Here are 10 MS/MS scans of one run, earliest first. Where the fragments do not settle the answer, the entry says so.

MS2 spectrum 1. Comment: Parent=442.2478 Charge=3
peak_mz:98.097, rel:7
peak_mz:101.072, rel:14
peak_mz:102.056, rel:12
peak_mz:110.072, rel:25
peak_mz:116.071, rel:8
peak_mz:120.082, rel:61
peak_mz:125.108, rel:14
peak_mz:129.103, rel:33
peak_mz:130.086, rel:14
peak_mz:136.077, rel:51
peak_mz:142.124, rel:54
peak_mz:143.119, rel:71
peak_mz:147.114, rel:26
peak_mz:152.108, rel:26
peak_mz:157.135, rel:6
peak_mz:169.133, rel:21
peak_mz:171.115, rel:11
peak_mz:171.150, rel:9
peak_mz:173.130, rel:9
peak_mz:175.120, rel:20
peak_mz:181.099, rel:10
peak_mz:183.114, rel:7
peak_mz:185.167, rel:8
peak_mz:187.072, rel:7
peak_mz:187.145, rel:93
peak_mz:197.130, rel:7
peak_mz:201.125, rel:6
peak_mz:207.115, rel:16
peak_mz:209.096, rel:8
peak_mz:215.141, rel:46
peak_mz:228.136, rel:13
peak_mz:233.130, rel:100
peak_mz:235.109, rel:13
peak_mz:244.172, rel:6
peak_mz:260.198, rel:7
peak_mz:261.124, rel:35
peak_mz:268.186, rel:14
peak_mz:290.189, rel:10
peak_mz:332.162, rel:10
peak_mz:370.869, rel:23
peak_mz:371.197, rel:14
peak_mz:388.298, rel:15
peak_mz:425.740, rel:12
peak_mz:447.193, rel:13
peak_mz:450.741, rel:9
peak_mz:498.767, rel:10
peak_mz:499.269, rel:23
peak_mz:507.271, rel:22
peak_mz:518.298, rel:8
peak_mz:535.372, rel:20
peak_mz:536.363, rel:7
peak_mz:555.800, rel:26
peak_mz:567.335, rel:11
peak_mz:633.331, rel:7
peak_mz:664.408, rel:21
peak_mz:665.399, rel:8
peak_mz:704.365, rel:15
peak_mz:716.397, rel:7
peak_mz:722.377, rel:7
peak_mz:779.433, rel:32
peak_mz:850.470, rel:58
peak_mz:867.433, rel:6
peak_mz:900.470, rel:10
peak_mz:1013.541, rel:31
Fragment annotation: y1 (147.114); y3 (388.298); y4 (535.372); y4++ (268.186); y5 (664.408); y6 (779.433); y7 (850.470); y7++ (425.740); y8 (1013.541); y8++ (507.271); y9++ (555.800); y9+++ (370.869); b2 (215.141); y1-H2O (129.103); y1-NH3 (130.086); y8-NH3++ (498.767); b2-H2O (197.130); a2 (187.145); int AD (187.072); int YA-CO (207.115); int PY-CO (233.130); int YA (235.109); int PY (261.124); int FK[+14.0157] (290.189); int PYA (332.162); int PYAD (447.193); int EFK[+14.0157]V (518.298); Imm-E (102.056); Imm-F (120.082); Imm-Y (136.077)
Interpretation: LTPYADEFK[+14.0157]VK (prob. 0.65)

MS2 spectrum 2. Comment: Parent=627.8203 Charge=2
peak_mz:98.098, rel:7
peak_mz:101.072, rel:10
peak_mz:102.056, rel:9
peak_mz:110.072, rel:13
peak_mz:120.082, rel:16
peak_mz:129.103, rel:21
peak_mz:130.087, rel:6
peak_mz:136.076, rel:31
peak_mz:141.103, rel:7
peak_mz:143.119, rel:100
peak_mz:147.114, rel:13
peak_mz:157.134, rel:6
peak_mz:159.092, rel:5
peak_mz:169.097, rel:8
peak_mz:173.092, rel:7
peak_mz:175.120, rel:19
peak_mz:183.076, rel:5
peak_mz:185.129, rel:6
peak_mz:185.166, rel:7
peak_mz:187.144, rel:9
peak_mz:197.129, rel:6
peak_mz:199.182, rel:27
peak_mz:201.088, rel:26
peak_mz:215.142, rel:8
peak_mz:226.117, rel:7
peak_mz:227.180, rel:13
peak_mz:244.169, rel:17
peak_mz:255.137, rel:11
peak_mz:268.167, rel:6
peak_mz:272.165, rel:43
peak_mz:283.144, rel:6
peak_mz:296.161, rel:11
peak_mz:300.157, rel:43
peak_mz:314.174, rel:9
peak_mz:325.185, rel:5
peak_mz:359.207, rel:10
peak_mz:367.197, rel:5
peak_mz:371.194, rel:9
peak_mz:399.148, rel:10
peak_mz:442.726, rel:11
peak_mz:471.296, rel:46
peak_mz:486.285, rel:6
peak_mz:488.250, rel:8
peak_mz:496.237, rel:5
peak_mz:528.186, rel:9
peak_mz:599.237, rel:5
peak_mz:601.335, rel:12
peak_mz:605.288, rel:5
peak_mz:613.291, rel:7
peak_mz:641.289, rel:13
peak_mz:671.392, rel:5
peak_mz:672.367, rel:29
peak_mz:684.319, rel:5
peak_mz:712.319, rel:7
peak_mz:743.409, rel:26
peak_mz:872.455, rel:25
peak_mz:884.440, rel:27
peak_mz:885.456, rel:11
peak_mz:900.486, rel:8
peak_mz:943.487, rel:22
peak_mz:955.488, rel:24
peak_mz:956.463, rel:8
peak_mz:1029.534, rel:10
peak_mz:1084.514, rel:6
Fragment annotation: y1 (147.114); y2 (244.169); y4 (486.285); y5 (601.335); y6 (672.367); y8 (884.440); y8++ (442.726); y9 (955.488); y10 (1084.514); b2 (300.157); b3 (371.194); y1-H2O (129.103); y1-NH3 (130.087); a1 (143.119); a2 (272.165); Imm-E (102.056)
Interpretation: [+57.0215]-LEAPDADELPK (prob. 0.65); or LE[+57.0215]APDADELPK (prob. 0.15)

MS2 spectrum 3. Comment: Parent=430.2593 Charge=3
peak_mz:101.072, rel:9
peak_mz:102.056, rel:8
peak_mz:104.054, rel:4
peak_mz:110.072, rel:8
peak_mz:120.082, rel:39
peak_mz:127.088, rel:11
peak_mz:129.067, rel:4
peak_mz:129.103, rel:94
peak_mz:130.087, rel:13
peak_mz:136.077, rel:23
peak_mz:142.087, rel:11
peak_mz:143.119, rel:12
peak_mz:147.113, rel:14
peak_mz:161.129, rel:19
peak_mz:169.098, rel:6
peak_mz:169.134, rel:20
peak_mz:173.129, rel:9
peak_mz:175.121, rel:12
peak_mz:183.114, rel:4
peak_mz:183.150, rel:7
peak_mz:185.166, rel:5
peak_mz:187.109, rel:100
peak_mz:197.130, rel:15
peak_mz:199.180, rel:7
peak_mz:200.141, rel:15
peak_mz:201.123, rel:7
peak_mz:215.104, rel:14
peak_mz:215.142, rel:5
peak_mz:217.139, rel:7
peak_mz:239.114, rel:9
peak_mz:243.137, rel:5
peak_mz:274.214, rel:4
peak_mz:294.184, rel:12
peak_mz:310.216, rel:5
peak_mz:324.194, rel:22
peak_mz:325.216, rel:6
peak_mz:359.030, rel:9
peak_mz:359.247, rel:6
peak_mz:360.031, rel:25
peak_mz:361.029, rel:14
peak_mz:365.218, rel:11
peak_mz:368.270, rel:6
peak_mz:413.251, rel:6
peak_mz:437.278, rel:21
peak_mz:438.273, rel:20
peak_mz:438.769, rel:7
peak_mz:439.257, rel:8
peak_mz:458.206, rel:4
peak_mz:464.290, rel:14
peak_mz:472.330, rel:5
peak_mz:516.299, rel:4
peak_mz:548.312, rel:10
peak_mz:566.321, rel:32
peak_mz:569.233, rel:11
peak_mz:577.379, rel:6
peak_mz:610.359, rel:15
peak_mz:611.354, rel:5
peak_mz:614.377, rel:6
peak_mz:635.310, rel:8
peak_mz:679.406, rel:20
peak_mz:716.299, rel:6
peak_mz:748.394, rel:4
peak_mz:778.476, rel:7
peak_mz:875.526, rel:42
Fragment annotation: no assignments
Interpretation: unidentified

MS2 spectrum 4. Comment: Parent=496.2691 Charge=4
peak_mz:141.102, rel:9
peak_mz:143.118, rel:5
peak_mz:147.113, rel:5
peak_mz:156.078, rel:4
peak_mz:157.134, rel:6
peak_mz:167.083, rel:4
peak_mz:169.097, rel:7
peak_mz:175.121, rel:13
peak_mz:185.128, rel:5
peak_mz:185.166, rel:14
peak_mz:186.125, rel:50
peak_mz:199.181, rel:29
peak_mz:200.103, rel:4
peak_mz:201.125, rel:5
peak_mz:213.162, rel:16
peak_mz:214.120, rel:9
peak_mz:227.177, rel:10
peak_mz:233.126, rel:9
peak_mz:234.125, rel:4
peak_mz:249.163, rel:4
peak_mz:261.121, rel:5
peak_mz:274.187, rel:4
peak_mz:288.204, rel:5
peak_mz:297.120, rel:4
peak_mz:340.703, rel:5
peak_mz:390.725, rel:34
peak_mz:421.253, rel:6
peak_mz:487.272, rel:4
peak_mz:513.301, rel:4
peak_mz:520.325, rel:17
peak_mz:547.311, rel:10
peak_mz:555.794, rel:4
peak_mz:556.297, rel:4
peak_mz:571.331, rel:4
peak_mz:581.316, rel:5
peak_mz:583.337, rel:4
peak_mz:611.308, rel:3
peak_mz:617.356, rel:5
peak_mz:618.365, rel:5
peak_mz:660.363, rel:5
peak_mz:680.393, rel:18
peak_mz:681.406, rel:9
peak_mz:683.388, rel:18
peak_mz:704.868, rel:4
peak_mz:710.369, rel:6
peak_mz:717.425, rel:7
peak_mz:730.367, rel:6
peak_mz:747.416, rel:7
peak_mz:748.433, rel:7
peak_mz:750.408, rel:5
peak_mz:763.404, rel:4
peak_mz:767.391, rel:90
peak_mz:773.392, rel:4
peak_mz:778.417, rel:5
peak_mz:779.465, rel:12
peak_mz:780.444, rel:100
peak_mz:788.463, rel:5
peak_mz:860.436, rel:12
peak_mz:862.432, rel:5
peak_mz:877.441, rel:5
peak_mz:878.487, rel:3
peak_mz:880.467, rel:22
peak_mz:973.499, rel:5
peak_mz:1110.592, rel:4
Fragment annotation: y1 (175.121); y2 (288.204); y6 (773.392); y7 (860.436); y8++ (487.272); y9 (1110.592); y9++ (555.794); y12++ (704.868); y13++ (778.417); b2 (185.128); y10-NH3++ (611.308); b5-H2O (556.297); a2 (157.134)
Interpretation: IAQNFGLQHLSSGH[+57.0215]FLR (prob. 0.35)

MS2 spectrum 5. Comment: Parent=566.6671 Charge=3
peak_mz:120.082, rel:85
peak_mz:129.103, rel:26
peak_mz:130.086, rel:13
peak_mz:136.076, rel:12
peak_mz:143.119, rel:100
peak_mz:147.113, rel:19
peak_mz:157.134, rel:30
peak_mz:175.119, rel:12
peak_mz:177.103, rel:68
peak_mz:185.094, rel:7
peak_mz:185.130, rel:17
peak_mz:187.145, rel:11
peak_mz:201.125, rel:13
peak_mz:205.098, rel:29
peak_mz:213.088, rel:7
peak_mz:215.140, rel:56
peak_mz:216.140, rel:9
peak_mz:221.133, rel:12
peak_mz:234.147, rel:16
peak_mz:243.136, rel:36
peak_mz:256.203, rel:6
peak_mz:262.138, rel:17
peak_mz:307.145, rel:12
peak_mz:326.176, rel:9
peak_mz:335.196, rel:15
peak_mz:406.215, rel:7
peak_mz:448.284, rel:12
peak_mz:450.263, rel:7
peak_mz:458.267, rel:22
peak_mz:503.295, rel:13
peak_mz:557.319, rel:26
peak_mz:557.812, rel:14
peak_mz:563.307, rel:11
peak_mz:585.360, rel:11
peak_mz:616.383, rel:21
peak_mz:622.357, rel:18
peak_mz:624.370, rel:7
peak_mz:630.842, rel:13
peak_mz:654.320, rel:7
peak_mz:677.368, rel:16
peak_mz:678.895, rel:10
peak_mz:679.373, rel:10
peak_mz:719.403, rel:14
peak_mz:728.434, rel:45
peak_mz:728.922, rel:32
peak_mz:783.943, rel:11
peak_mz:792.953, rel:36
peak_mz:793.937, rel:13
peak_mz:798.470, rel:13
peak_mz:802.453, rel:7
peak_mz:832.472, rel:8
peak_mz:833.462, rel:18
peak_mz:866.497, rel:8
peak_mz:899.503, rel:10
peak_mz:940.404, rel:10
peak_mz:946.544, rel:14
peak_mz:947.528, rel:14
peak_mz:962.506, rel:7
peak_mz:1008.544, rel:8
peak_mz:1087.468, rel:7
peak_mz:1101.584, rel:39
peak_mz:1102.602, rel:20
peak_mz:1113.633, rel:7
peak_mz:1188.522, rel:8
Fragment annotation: y1 (147.113); y2 (234.147); y3 (335.196); y4 (448.284); y5 (563.307); y7 (719.403); y8 (832.472); y9 (947.528); y11 (1101.584); y12++ (622.357); y13++ (678.895); y14++ (728.434); y15++ (792.953); b2 (243.136); b8 (866.497); y1-H2O (129.103); y1-NH3 (130.086); y15-H2O++ (783.943); a2 (215.140)
Interpretation: IEVIK[+14.0157]PGDLGVDLTSK (prob. 0.90)

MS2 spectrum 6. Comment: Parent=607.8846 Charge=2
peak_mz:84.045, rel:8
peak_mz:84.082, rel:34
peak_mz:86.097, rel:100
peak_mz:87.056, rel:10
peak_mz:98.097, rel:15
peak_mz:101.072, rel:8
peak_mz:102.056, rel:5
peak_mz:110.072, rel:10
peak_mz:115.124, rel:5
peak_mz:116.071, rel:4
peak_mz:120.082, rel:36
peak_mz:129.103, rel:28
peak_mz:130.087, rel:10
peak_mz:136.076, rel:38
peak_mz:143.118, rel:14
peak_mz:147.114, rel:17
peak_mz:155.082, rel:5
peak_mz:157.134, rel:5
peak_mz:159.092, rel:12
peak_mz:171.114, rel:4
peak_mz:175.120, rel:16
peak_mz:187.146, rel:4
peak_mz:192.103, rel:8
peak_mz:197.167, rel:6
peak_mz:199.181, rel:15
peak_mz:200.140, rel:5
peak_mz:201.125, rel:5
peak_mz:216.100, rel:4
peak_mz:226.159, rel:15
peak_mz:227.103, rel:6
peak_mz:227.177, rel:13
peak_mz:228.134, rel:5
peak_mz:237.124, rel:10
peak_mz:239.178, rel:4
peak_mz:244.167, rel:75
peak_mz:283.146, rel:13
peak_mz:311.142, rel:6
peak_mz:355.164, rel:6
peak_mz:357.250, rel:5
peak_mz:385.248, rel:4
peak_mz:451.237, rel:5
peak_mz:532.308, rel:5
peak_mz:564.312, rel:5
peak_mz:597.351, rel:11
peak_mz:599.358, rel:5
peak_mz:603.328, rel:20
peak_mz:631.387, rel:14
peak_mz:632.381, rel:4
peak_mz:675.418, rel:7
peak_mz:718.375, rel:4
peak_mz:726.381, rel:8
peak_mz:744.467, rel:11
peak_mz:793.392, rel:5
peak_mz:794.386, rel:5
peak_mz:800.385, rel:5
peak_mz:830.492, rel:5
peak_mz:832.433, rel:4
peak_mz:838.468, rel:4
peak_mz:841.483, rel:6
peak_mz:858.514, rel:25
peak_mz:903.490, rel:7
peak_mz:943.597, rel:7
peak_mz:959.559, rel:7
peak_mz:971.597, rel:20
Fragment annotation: y1 (147.114); y2 (244.167); y3 (357.250); y8 (959.559); b3 (385.248); b4 (532.308); b5 (631.387); b6 (744.467); b7 (858.514); b8 (971.597); y1-H2O (129.103); y1-NH3 (130.087); b2-NH3 (239.178); b7-NH3 (841.483); a1 (115.124); a8 (943.597); precursor-NH3++ (599.358); int LN-CO (200.140); int LN (228.134); Imm-E-H2O (84.045); Imm-K-NH3 (84.082); Imm-L/I (86.097); Imm-N (87.056); Imm-E (102.056); Imm-F (120.082)
Interpretation: K[+14.0157]IEFVLNLPK (prob. 0.90)

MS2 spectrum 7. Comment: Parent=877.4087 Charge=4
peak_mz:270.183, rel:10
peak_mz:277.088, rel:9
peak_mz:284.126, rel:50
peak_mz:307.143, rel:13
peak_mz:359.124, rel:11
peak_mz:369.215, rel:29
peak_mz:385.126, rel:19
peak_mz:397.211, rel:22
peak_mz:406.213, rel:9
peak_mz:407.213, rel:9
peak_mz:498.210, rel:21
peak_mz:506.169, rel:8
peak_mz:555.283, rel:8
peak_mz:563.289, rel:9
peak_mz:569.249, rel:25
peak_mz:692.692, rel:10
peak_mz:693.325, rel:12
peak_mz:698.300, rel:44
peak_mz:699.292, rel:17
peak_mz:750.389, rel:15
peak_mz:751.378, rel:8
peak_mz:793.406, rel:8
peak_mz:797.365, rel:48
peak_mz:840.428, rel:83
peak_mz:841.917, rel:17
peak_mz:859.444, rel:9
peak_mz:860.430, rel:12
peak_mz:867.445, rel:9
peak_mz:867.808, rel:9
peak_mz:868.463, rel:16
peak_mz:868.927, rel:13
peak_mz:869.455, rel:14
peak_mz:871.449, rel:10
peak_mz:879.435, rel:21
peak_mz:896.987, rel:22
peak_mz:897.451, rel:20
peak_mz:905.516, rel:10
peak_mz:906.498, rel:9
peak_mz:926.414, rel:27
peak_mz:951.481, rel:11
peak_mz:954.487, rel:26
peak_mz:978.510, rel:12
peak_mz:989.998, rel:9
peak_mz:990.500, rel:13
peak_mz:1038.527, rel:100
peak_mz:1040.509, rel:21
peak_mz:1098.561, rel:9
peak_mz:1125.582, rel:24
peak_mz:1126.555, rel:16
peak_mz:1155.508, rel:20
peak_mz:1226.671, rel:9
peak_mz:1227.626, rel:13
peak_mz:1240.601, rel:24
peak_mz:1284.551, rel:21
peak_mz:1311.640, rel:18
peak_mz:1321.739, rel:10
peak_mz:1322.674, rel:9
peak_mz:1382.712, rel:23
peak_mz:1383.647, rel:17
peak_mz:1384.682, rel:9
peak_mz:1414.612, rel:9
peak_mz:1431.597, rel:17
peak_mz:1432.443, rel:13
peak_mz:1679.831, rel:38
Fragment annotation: y2 (307.143); y3 (406.213); y6 (750.389); y7 (879.435); y8 (978.510); y9 (1125.582); y9++ (563.289); y10 (1240.601); y11 (1311.640); y15 (1679.831); y15++ (840.428); y16++ (896.987); y17++ (954.487); y18++ (989.998); y19++ (1038.527); y19+++ (692.692); b3 (385.126); b4 (498.210); b5 (569.249); b6 (698.300); b7 (797.365); b8 (926.414); b11 (1284.551); int EM[+15.9949] (277.088); int PAD (284.126); int END (359.124); int PSLA (369.215); int PADL (397.211); int PSLAAD (555.283); y18++ isotope (990.500)
Interpretation: SHC[+57.0215]IAEVENDEM[+15.9949]PADLPSLAADFVESK[+14.0157]DVC[+57.0215]K (prob. 0.65); or SHC[+57.0215]IAEVENDEM[+15.9949]PADLPSLAADFVESKD[+14.0157]VC[+57.0215]K (prob. 0.20)

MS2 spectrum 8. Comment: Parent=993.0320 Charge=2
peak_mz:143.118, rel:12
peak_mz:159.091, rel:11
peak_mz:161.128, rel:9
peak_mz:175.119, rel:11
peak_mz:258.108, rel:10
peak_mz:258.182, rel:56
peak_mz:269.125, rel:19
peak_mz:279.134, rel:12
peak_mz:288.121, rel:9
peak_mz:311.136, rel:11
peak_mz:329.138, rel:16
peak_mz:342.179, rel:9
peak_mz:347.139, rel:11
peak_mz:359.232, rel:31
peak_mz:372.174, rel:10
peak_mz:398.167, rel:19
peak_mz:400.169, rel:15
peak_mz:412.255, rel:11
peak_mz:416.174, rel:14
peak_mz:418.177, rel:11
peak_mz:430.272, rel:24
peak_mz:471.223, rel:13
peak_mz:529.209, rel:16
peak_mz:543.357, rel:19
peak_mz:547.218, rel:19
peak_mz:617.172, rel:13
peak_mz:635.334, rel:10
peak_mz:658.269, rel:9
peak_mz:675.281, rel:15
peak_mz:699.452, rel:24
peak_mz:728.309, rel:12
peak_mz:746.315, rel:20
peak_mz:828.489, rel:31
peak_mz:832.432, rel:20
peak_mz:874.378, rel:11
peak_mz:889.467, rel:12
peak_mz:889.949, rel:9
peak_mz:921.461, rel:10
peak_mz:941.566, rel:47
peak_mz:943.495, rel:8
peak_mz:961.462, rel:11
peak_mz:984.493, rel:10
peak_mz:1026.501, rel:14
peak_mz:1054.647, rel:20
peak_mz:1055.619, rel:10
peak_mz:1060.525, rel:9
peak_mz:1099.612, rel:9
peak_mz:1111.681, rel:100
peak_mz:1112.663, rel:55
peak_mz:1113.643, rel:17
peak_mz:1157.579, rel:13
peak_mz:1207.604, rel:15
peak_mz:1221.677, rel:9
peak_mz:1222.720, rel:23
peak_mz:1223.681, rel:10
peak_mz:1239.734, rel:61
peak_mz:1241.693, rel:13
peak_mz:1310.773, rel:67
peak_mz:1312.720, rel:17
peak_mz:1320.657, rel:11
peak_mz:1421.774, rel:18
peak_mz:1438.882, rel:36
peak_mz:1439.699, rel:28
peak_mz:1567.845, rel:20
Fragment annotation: y6 (699.452); y7 (828.489); y8 (941.566); y9 (1054.647); y10 (1111.681); y11 (1239.734); y12 (1310.773); y14 (1567.845); b4 (347.139); b5 (418.177); b6 (547.218); b7 (675.281); b8 (746.315); b9 (874.378); b12 (1157.579); y11-NH3 (1222.720); y13-NH3 (1421.774); b5-H2O (400.169); b6-H2O (529.209); b8-H2O (728.309); b14-NH3 (1439.699); precursor-NH3++ (984.493); int EQ (258.108); int SAE (288.121); int QGLL (412.255); Imm-K(ac) (143.118)
Interpretation: AGMSAEQAQGLLEK[+42.0106]IATPK (prob. 0.55); or AGMSAEQAQGLLEKIATPK[+42.0106] (prob. 0.35)

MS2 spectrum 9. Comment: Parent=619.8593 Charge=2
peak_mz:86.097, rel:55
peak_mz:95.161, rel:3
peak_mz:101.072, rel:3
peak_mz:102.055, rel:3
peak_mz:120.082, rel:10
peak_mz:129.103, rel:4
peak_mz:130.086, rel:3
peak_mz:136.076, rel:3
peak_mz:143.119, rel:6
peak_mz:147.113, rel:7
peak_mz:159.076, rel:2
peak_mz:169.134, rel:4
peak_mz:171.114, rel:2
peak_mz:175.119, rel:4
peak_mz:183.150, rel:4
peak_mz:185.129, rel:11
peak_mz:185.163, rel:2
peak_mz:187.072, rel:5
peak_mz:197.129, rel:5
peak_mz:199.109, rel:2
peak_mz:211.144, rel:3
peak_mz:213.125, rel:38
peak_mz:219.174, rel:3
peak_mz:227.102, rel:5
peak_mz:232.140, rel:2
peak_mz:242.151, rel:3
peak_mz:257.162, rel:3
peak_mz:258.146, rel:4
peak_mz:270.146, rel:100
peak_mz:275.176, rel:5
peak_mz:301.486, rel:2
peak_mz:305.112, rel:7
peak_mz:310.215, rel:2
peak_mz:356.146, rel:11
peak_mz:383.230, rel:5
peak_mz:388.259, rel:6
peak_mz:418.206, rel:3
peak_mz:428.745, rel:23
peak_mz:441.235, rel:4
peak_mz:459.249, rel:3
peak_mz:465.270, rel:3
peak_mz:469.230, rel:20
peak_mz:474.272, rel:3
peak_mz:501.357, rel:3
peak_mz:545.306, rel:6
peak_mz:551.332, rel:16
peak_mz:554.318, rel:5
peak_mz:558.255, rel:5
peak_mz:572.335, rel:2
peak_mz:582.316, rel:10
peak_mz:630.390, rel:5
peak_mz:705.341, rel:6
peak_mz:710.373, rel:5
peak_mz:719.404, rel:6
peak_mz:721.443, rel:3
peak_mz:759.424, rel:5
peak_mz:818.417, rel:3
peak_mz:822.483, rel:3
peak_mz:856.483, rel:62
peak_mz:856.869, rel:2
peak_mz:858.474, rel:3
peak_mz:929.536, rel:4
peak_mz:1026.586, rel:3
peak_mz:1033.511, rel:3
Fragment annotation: y1 (147.113); y2 (275.176); y3 (388.259); y5 (630.390); y6 (759.424); y7 (856.483); y7++ (428.745); y9 (1026.586); b2 (213.125); b3 (270.146); b4 (383.230); y1-H2O (129.103); y1-NH3 (130.086); y2-H2O (257.162); y2-NH3 (258.146); a2 (185.129); a3 (242.151); int IG-CO (143.119); int IG (171.114); int LP-CO (183.150); int PE-CO (199.109); int LP (211.144); int PE (227.102); int PEE (356.146); int LPEE (469.230); int PEELI (582.316); int PEELIQ (710.373); Imm-L/I (86.097); Imm-Q (101.072); Imm-E (102.055)
Interpretation: [+27.9949]-AIGLPEELIQK (prob. 0.85)

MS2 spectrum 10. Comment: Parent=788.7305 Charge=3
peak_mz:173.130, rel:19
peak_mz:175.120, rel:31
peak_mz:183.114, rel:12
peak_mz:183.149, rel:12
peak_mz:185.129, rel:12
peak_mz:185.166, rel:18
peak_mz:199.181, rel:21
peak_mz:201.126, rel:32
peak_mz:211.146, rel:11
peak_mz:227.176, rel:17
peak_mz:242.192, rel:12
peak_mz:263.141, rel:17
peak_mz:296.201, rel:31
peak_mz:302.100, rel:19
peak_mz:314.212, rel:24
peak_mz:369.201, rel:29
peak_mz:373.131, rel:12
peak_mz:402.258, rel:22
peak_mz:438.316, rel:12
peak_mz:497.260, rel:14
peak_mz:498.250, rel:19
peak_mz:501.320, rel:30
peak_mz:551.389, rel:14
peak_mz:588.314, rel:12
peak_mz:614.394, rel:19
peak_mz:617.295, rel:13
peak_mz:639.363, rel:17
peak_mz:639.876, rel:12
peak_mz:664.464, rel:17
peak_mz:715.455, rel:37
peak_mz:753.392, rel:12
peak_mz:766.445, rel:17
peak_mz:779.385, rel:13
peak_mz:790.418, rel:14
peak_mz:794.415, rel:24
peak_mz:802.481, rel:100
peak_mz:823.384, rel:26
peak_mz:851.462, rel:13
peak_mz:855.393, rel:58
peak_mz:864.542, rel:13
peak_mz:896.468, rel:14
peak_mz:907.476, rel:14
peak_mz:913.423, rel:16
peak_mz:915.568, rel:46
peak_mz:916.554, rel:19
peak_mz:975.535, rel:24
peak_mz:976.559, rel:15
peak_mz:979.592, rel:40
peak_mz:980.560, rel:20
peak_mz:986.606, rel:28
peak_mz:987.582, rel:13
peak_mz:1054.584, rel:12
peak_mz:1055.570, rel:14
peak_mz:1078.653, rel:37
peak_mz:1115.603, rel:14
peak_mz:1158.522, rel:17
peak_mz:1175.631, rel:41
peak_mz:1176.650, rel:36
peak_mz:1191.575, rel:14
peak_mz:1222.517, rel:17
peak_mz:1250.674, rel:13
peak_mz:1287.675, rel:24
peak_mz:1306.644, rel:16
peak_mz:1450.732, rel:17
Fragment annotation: y1 (175.120); y2 (369.201); y3 (498.250); y9 (1222.517); y14++ (855.393); b2 (201.126); b3 (314.212); b2-H2O (183.114); b3-H2O (296.201); a2 (173.130)
Interpretation: ISLLLDPGSFVESDM[+15.9949]FVEH[+57.0215]R (prob. 0.35)

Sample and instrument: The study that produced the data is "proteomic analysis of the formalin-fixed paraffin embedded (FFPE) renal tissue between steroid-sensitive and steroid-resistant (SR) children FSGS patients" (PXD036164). In terms of species, the sample is from Homo sapiens. Recorded for this sample: material: kidney biopsy, formalin-fixed paraffin-embedded; clinical group: focal segmental glomerulosclerosis (children). Proteins were subjected to digestion with trypsin. The spectra come from Q Exactive HF, and fragmentation was by HCD.